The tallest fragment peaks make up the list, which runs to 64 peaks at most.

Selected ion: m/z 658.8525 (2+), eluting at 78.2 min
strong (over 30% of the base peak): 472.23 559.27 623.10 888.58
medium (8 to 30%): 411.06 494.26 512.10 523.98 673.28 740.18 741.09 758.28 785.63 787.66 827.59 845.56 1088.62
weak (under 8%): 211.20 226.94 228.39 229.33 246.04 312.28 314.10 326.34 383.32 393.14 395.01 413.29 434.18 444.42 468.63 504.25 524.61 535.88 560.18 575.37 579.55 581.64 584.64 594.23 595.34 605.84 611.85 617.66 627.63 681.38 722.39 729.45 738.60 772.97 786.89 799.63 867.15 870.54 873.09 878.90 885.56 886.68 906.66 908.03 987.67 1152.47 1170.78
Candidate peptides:
- EVTVTEVSPEVK (0.99)
Modifications: none; Chemical formula: C57H97N13O22; Calculated monoisotopic mass: 1315.6871 Da; Protein's organism: Bos taurus; Observed mass: 1315.690 Da; Order not shown by the fragments: E1-V2, E6-V7, P9-K12
Labelled peaks: 211.20 b2-H2O, 312.28 b3-H2O, 411.06 b4-H2O, 472.23 y4, 494.26 y9++, 512.10 b5-H2O, 559.27 y5, 560.18 y5 isotope, 758.28 b7, 787.66 y7, 827.59 b8-H2O, 845.56 b8, 870.54 y8-H2O, 888.58 y8, 987.67 y9, 1088.62 y10

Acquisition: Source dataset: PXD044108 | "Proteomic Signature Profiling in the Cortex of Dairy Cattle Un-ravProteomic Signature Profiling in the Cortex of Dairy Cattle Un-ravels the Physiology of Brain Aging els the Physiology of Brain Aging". The sample is from Bos taurus. Recorded for this sample: material: brain cortex; health: healthy; treatment: adult (7-12 years). Cleaved with trypsin. Mass spectrometer LTQ Orbitrap, fragmentation CID. Expect fragment mass errors of up to 0.5 m/z.